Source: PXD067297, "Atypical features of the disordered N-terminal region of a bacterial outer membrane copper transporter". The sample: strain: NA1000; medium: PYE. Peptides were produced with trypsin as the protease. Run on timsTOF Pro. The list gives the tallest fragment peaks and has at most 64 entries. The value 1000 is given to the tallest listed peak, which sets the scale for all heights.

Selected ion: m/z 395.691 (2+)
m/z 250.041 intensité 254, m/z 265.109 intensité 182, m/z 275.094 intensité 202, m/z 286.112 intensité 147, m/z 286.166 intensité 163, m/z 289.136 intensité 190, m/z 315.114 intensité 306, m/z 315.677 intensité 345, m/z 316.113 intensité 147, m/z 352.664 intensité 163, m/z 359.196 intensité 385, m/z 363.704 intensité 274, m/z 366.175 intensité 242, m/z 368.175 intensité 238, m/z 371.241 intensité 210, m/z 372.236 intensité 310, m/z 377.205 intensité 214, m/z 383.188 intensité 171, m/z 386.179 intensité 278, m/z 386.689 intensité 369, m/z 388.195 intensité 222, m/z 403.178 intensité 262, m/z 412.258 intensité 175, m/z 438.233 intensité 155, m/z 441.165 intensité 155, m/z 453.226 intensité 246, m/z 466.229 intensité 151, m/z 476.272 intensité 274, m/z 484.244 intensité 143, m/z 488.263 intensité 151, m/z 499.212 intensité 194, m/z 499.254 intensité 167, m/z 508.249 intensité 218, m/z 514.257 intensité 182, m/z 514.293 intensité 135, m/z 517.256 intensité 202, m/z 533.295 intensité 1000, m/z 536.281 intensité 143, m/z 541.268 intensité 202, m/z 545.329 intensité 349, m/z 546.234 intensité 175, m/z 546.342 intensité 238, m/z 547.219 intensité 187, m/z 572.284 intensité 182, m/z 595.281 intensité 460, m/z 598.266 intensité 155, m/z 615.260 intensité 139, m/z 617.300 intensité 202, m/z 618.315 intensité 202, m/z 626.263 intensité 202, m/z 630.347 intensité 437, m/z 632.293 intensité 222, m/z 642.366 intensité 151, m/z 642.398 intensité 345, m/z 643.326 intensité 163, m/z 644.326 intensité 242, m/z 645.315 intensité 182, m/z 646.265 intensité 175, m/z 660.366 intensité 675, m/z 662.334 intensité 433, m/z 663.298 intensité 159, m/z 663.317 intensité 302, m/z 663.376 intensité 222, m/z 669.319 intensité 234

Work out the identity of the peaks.
377.21 (y3), 476.27 (y4), 533.30 (y5), 630.35 (y6), 315.68 (y6++), 315.11 (b3), 359.20 (y3-H2O), 626.26 (b6-H2O), 386.69 (parent-H2O++), 484.24 (internal-PGVET)

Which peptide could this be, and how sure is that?
C(cam)PGVETK, probability 0.90

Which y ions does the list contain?
y3, y4, y5 and y6.